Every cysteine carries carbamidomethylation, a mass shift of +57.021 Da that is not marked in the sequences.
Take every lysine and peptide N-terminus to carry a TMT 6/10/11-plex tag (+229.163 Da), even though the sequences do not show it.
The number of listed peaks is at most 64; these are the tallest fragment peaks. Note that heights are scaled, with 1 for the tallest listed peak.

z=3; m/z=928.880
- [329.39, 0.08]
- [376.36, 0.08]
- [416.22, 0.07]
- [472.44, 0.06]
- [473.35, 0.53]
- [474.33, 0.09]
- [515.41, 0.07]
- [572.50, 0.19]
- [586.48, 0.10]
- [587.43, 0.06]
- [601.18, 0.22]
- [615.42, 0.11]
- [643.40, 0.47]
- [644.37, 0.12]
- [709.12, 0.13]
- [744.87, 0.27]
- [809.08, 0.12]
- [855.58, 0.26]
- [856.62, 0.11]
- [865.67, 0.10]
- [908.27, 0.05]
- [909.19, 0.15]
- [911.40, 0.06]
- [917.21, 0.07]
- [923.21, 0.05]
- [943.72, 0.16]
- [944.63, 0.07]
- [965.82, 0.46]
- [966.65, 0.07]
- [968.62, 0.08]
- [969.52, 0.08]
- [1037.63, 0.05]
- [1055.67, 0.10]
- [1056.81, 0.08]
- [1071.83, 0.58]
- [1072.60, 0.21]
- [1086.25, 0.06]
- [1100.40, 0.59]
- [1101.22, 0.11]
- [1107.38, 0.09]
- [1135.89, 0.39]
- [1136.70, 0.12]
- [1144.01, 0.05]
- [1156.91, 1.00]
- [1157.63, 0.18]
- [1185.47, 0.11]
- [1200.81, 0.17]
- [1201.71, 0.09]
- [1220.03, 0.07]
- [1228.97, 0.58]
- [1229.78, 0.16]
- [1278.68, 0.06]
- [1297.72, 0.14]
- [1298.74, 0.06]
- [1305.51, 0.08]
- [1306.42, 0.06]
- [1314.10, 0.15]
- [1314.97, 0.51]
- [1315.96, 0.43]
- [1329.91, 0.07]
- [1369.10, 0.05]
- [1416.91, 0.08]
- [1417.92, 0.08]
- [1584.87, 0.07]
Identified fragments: 376.36: y1 +K, 473.35: y2 +P, 586.48: y3 +L, 943.72: y4 +K, 472.44: y4^2, 1056.81: y5 +I, 1200.81: y7 +GS, 601.18: y7^2, 1329.91: y8 +E, 1416.91: y9 +S, 744.87: y10^2 +A, 809.08: y11^2 +E, 865.67: y12^2 +L, 909.19: y13^2 +S, 965.82: y14^2 +L, 1071.83: y16^2 +PD, 1107.38: y17^2 +A, 1135.89: y18^2 +G, 1185.47: y19^2 +V, 1228.97: y20^2 +S, 329.39: b1 +V, 416.22: b2 +S, 515.41: b3 +V, 643.40: b5 +GA, 855.58: b7 +PD, 968.62: b8 +L, 1055.67: b9 +S, 1297.72: b11 +LE, 1584.87: b14 +ASE, 1100.40: b18^2, 1156.91: b19^2 +L, 1037.63: b9-18, 615.42: a5, 572.50: y6^2 or b4, 923.21: precursor-18^3, 474.33: y2 M+1, 644.37: b5 M+1, 856.62: b7 M+1, 944.63: y4 M+1, 1201.71: y7 M+1, 1298.74: b11 M+1, 1417.92: y9 M+1
Possible peptides:
1. VSVGAPDLSLEASEGSIKLPK: very high, 99%
Modified residues: only the fixed ones | Molecular formula: C116[13C]12H217N26[15N]3O38 | Theoretical neutral mass: 2783.6253 Da | Share of listed intensity explained: 75% | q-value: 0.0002 | Protein: Neuroblast differentiation-associated protein AHNAK (AHNAK, Q09666) | Order taken from the database: P6-D7, G15-S16

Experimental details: Organism(s): Homo sapiens. Digestion protease: trypsin. Spectra were acquired by CID fragmentation; the instrument was Orbitrap Fusion Lumos. Expect fragment mass errors of up to 0.5 m/z.